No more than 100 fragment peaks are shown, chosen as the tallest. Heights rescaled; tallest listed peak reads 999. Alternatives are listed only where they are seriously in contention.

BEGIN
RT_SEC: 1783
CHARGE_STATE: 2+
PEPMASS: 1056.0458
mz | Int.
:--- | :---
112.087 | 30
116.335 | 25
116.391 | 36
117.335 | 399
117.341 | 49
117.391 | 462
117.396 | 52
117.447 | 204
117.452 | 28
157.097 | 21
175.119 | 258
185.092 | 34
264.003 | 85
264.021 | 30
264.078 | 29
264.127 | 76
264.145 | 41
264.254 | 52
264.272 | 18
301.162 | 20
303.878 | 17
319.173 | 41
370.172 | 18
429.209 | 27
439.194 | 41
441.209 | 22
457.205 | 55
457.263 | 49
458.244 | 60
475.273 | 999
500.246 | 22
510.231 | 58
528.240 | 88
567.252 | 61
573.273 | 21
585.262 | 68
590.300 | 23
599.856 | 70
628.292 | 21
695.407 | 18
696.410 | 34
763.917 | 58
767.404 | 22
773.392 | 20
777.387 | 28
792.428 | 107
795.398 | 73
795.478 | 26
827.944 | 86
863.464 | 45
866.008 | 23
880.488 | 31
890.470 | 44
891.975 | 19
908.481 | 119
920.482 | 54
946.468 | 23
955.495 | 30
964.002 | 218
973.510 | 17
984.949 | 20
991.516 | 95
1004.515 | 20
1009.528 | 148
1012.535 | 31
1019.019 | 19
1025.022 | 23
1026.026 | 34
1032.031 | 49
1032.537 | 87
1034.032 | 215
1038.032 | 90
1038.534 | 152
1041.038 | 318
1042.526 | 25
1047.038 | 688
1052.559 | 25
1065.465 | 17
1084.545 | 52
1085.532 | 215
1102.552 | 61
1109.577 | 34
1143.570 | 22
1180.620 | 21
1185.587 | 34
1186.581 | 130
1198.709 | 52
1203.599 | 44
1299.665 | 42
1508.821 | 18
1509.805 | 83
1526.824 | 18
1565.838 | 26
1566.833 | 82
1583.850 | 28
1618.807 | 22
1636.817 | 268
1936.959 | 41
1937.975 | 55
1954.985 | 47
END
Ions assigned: 175.119 y1; 475.273 y4; 590.300 y5; 1102.552 y10; 1203.599 y11; 1526.824 y14; 763.917 y14^2; 1583.850 y15; 792.428 y15^2; 827.944 y16^2; 863.464 y17^2; 891.975 y18^2; 920.482 y19^2; 964.002 y20^2; 1012.535 y21^2; 185.092 b2; 457.205 b6; 528.240 b7; 585.262 b8; 795.398 b10; 908.481 b11; 1009.528 b12; 1636.817 b18; 1936.959 b21; 457.263 y4-H2O; 458.244 y4-NH3; 573.273 y5-NH3; 773.392 y7-NH3; 1084.545 y10-H2O; 1085.532 y10-NH3; 1185.587 y11-H2O; 1186.581 y11-NH3; 1299.665 y12-NH3; 1508.821 y14-H2O; 1509.805 y14-NH3; 1565.838 y15-H2O; 1566.833 y15-NH3; 955.495 y20-NH3^2; 439.194 b6-H2O; 510.231 b7-H2O; 567.252 b8-H2O; 777.387 b10-H2O; 890.470 b11-H2O; 991.516 b12-H2O; 1618.807 b18-H2O; 157.097 a2; 429.209 a6; 500.246 a7; 767.404 a10; 880.488 a11; 1047.038 precursor-H2O^2; 301.162 int(GSR); 370.172 int(PSGGA); 441.209 int(PSGGAA); 628.292 int(PSQSLD); 112.087 immonium R-NH3; 1937.975 b21 13C
Top hit: SPSGGAAGPLLTPSQSLDGSRR
Confidence: near certain, 99%
Other possibilities: -
Formula: C87H147N29O32 | Calculated mass: 2110.0767 Da | Matched intensity: 62% | Backbone bonds with an ion: 14 of 21 | Source protein: BTB/POZ domain-containing protein KCTD12 (KCTD12, Q96CX2) | Taxon: Homo sapiens | Observed mass: 2110.077 Da | Order taken from the database: P9-L10, P13-L17, G19-R21

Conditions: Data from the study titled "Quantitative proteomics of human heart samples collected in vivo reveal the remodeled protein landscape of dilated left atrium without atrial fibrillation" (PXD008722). The origin of the sample is Homo sapiens. Sample details: material: right atrium biopsy; clinical group: mitral valve regurgitation; fraction: 7. Digestion enzyme: trypsin. Spectra were acquired by HCD fragmentation; the instrument was Q Exactive.